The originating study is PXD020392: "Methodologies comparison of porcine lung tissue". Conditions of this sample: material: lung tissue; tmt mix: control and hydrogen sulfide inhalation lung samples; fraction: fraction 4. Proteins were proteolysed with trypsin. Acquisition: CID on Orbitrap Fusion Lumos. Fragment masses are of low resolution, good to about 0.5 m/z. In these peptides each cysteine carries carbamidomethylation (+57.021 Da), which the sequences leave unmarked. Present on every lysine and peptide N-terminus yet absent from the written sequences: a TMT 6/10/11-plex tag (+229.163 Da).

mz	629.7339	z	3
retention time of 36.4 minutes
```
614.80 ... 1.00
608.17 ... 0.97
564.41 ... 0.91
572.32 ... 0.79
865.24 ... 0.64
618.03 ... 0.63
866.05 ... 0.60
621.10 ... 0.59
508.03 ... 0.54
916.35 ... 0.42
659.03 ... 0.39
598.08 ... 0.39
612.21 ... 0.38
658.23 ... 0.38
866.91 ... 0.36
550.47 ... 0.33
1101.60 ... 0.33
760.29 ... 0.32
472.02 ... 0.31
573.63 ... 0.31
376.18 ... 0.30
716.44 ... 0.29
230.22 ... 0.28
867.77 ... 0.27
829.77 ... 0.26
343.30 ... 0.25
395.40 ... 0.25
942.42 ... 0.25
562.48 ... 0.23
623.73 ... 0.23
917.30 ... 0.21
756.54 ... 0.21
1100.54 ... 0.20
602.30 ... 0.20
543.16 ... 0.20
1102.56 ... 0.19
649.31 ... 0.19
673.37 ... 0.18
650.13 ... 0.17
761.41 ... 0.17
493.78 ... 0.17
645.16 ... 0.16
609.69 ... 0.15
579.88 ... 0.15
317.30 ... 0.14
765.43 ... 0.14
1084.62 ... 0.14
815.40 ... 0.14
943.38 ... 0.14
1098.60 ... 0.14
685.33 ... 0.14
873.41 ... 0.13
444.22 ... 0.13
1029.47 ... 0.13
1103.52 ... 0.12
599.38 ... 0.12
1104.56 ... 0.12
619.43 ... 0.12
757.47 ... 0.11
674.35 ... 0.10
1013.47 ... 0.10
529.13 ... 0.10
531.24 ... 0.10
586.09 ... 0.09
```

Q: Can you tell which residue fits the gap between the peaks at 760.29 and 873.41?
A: The two peaks differ by 113.12; this matches leucine or isoleucine (L/I), residue mass 113.08.

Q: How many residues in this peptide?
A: 12 residues long.

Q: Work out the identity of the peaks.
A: y1 at 376.18, y3 at 572.32, y4 at 673.37, y5 at 760.29, y6 at 873.41, y9 at 1098.60, b3^2 at 395.40, b6^2 at 508.03, b7^2 at 564.41, b8^2 at 608.17, b9^2 at 658.23, b11^2 at 756.54, precursor-18^3 at 623.73, y4 isotope at 674.35

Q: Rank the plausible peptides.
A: TTKPGAISTPVK (0.99)

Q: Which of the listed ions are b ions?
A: b3, b6, b7, b8, b9 and b11.